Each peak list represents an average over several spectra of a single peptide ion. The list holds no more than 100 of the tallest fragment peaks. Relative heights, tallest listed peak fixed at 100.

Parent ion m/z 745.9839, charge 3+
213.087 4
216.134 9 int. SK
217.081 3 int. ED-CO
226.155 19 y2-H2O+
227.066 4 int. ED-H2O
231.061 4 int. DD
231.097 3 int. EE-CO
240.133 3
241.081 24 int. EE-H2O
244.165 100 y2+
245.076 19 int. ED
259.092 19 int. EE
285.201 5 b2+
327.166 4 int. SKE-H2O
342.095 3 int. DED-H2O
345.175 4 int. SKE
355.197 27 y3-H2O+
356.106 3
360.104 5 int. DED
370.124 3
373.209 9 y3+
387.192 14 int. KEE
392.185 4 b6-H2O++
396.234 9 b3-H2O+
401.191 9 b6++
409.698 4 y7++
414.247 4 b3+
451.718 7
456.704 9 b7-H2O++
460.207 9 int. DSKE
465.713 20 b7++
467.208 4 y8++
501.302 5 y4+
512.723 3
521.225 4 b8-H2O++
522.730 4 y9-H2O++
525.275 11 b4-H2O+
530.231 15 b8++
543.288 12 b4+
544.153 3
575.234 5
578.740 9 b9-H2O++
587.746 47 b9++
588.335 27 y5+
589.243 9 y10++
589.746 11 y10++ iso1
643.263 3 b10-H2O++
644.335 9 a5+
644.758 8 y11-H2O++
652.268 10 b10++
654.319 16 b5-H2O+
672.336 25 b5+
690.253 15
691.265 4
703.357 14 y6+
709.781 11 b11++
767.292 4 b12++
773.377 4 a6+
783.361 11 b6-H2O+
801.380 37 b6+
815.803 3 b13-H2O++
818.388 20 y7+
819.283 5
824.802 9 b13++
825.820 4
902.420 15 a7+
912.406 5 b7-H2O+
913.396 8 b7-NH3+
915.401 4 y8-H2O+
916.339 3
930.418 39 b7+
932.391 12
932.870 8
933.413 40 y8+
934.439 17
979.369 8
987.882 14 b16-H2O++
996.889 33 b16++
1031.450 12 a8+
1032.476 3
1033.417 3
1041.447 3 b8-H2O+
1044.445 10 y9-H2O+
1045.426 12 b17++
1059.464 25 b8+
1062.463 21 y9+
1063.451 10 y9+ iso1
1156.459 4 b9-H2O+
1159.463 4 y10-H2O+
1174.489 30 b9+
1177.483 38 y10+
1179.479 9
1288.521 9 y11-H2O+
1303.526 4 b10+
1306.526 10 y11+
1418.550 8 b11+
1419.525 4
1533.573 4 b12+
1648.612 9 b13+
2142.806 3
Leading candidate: RKEEEEEEDEDDDSKEPK
ID confidence: firm, 99%
Modified residues: none
Formula: C88H138N24O44
Calculated monoisotopic mass: 2234.9299 Da
Stretches of unproven order: R1-K2

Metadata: The sample analysed here came from Mus musculus. How were the ions fragmented? By HCD.